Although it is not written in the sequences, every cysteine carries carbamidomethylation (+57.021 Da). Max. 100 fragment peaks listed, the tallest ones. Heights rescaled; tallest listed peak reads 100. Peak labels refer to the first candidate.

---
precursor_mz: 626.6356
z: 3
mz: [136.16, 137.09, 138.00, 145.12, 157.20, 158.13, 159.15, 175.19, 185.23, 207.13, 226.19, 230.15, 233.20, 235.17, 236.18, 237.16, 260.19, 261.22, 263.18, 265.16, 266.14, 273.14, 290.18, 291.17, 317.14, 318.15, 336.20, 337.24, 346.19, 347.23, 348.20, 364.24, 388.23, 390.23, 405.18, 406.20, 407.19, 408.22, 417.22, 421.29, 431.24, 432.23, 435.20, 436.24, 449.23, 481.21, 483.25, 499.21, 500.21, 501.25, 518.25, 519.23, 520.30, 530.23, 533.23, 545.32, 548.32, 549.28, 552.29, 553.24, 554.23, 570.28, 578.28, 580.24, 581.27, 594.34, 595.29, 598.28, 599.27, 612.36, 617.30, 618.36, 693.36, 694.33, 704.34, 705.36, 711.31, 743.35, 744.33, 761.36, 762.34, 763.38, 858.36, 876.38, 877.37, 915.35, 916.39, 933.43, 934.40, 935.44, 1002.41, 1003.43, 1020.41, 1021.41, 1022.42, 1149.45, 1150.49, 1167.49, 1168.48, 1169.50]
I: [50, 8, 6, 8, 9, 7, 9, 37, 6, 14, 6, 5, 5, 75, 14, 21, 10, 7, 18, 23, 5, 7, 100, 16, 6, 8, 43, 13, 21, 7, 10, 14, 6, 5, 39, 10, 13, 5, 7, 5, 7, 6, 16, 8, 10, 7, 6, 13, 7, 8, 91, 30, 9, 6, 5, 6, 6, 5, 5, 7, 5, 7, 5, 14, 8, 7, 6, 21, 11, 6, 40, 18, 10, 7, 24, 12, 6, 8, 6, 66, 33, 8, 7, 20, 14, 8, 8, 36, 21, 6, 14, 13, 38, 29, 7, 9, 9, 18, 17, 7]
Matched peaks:
290.18,y2
518.25,y4
235.17,a2
761.36,y7
136.16,immonium Y
336.20,a3
617.30,y5
405.18,y3
1020.41,y10
175.19,y1
933.43,y9
762.34,y7 M+1
519.23,y4 M+1
1021.41,y10 M+1
704.34,y6
598.28,b5
934.40,y9 M+1
346.19,b3-H2O
876.38,y8
263.18,b2
1167.49,y11
618.36,y5 M+1
580.24,b5-H2O
364.24,b3
1002.41,b9 or y10-H2O
877.37,y8 M+1
499.21,a4
705.36,y6 M+1
406.20,y3 M+1
693.36,b6-H2O
1150.49,y11-NH3
743.35,y7-H2O
916.39,y9-NH3
501.25,y4-NH3
273.14,y2-NH3
570.28,a5
711.31,b6
388.23,y3-NH3
Putative peptide: YVTYAIFSGDGSVLDDR (very high)
Chemical formula: C84H124N20O29; Calculated mass: 1876.8843 Da; Cleavages seen: 14 of 16; From protein: Phycocyanin, beta subunit (Tery_5049, Q10UW7); Species: Trichodesmium erythraeum; Observed mass: 1876.885 Da

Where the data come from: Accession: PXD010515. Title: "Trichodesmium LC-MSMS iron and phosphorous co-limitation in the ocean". Origin (species): Trichodesmium erythraeum IMS101. Conditions of this sample: strain: IMS101. Proteolysis was carried out with trypsin. Note that the instrument was Orbitrap Fusion. Fragments were measured at unit resolution, so match them within 0.5 m/z.